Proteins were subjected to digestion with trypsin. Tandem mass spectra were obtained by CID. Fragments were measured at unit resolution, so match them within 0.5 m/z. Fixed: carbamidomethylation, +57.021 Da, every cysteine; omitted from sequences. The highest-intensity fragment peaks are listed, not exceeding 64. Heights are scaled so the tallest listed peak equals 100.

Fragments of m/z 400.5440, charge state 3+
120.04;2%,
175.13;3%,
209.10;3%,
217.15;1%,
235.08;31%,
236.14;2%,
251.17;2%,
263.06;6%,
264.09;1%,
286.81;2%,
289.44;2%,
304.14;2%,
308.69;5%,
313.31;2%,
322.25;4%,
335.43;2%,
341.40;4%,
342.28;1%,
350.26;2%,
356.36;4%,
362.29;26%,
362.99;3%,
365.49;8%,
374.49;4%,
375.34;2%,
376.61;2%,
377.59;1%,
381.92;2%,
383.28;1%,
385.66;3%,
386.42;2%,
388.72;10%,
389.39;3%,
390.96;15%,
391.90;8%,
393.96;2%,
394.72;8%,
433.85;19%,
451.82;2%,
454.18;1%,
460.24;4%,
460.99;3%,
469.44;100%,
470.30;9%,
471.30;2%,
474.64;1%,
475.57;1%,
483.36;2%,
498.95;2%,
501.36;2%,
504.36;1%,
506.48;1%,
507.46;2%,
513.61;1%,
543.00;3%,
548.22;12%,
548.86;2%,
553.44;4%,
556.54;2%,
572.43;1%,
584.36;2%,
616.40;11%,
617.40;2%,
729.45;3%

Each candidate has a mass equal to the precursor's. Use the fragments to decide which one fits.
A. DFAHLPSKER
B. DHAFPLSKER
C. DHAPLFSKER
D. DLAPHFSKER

A, sequence DFAHLPSKER. Matched b and y ions per candidate: 15 for A, 10 for B, 6 for C and 5 for D.

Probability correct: 99%
Assignments: 175.13 -> y1, 235.08 -> a2, 263.06 -> b2, 308.69 -> y5++, 341.40 -> b6++, 362.29 -> y9+++, 365.49 -> y6++, 394.72 -> precursor-H2O+++, 433.85 -> y7++, 469.44 -> y8++, 501.36 -> y4-H2O, 543.00 -> y9++, 584.36 -> b5, 616.40 -> y5, 617.40 -> y5 M+1, 729.45 -> y6